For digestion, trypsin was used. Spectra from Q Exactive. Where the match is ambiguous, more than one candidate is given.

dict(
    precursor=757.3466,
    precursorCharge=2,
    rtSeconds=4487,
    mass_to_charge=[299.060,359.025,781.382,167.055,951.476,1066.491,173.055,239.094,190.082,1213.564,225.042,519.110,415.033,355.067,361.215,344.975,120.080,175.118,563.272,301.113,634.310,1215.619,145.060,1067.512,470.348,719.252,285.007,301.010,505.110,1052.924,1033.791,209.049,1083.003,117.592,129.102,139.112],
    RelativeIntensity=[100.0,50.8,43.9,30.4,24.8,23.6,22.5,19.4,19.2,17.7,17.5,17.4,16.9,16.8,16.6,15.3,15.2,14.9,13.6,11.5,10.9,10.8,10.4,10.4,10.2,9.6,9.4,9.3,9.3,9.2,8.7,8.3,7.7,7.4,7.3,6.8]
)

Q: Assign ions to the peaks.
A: y1 +R (175.118), y3 +SV (361.215), y5 +SD (563.272), y6 +A (634.310), y7 +F (781.382), y9 +GL (951.476), y10 +D (1066.491), y11 +F (1213.564), b2 +DG (173.055), b3 +Q (301.113), a2 (145.060), imm(F) (120.080)

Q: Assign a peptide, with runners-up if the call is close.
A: DGQFDGLFASDSVR (confidence 0.99)

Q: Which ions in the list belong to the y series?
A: y1, y3, y5, y6, y7, y9, y10 and y11.

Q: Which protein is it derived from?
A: Polysaccharide lyase-like protein (NITMOv2_3466, A0A0K2GFX5), residues 185 to 198.

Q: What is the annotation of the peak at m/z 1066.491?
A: m/z 1066.491, ion y10, the last 10 residues (DGLFASDSVR), charge 1+.